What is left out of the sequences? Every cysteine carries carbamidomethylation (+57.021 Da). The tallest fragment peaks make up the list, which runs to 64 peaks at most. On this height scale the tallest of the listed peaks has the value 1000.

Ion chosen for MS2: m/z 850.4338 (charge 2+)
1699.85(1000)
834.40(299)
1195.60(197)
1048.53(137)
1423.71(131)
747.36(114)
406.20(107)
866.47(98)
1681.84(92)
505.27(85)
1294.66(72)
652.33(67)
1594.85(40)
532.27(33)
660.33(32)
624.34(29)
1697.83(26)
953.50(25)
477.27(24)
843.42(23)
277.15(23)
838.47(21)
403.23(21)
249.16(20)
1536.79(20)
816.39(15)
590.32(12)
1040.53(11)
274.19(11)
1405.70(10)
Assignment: YIEVFK[hydroxyisobutyryl]SSQEEVR, very likely
Error: +3.9 ppm
Share of listed intensity explained: 94%
Bonds covered: 11 of 12
Protein match: Heterogeneous nuclear ribonucleoprotein F (Hnrnpf, Q9Z2X1)
Species: Mus musculus
Precursor neutral mass: 1698.853 Da
Residues whose order the peaks leave open: V12-R13
Fragment annotation:
1699.85(1000) [parent]
834.40(299) [y7]
1195.60(197) [y9]
1048.53(137) [y8]
1423.71(131) [y11]
747.36(114) [y6]
406.20(107) [b3]
866.47(98) [b6]
1681.84(92) [?]
505.27(85) [b4]
1294.66(72) [y10]
652.33(67) [b5]
1594.85(40) [?]
532.27(33) [y4]
660.33(32) [y5]
624.34(29) [a5]
1697.83(26) [?]
953.50(25) [b7]
477.27(24) [a4]
843.42(23) [?]
277.15(23) [b2]
838.47(21) [a6]
403.23(21) [y3]
249.16(20) [a2]
1536.79(20) [y12]
816.39(15) [y7-H2O]
590.32(12) [int. EVFK[hydroxyisobutyryl]]
1040.53(11) [b8]
274.19(11) [y2]
1405.70(10) [y11-H2O]

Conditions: Sample organism: Mus musculus. The peptides result from digestion with trypsin. Mass spectrometer: timsTOF Pro. The peak lists were processed by MaxQuant, which moves fragments of known charge to their 1+ m/z.